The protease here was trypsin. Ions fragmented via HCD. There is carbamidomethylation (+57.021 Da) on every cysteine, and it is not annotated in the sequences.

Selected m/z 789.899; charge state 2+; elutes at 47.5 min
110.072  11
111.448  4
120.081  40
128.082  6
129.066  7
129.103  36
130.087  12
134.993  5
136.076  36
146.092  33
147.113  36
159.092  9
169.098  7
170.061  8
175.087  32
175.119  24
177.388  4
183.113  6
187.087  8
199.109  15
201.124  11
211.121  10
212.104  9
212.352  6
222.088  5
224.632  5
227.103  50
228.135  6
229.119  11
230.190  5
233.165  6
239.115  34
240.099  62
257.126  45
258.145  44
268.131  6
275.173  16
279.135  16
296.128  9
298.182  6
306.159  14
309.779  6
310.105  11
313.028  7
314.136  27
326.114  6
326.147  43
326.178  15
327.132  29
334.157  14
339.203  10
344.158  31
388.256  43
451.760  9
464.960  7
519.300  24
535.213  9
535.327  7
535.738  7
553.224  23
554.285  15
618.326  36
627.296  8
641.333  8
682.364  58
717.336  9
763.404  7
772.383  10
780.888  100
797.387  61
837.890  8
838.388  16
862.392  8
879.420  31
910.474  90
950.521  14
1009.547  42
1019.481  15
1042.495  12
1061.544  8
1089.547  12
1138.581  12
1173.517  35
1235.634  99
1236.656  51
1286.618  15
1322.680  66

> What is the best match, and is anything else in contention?
1. QQSPEVLDYMLQK - very strong, 99%

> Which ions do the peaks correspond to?
147.113 y1 | 275.173 y2 | 388.256 y3 | 519.300 y4 | 682.364 y5 | 797.387 y6 | 910.474 y7 | 1009.547 y8 | 1138.581 y9 | 1235.634 y10 | 618.326 y10++ | 1322.680 y11 | 257.126 b2 | 344.158 b3 | 129.103 y1-H2O | 130.087 y1-NH3 | 258.145 y2-NH3 | 239.115 b2-H2O | 240.099 b2-NH3 | 326.147 b3-H2O | 327.132 b3-NH3 | 553.224 b5-NH3 | 879.420 b8-H2O | 1042.495 b9-H2O | 1173.517 b10-H2O | 1286.618 b11-H2O | 780.888 parent-H2O++ | 199.109 internal-PE-CO | 201.124 internal-EV-CO | 227.103 internal-PE | 229.119 internal-EV | 296.128 internal-SPE-H2O | 314.136 internal-SPE | 554.285 internal-PEVLD | 136.076 imm. Y